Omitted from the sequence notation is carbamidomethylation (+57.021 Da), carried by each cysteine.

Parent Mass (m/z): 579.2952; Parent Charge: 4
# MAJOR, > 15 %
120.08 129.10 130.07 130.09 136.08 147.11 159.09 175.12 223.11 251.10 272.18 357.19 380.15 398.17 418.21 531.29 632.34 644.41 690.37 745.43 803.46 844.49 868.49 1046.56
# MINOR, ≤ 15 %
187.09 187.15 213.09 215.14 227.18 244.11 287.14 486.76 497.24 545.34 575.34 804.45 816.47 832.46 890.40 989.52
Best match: SM[Oxidation]ENWAEENLLIHLKDVEK (low)
Observed mass: 2313.152 Da
Interpreted peaks:
129.10: y1-H2O
130.07: y2-NH3^2
130.09: y1-NH3
147.11: y1
159.09: Imm-W
868.49: y7

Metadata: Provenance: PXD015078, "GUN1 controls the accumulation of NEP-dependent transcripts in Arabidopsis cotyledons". Sample from Arabidopsis thaliana. Digestion: trypsin. Data acquired on Q Exactive.